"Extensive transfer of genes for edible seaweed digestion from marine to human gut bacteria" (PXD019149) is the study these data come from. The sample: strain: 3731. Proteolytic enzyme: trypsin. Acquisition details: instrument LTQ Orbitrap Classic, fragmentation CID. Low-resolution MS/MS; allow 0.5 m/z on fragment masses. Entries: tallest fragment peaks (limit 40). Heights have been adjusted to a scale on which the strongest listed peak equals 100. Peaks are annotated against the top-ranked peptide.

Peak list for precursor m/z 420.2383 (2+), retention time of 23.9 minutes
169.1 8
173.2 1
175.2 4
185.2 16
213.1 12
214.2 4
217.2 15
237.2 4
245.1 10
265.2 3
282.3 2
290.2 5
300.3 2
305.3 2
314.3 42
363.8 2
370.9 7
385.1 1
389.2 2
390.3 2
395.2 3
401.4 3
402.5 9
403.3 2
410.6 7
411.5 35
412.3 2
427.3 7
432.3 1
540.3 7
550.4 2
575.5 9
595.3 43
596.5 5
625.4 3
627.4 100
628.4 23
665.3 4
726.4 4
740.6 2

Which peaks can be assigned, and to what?
- y1+, 175.2
- a2+, 185.2
- b2+, 213.1
- y2+, 290.2
- b3+, 300.3
- y5++, 314.3
- y6++, 370.9
- b4-H2O+, 395.2
- p-H2O++, 411.5
- y3+, 427.3
- y4+, 540.3
- b5+, 550.4
- y5+, 627.4
- y5+ isotope, 628.4
- b6+, 665.3

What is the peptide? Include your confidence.
VISIHDR - 99%

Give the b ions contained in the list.
b2, b3, b5 and b6.

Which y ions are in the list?
y1, y2, y3, y4, y5 and y6.

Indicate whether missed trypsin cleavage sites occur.
Count: 0.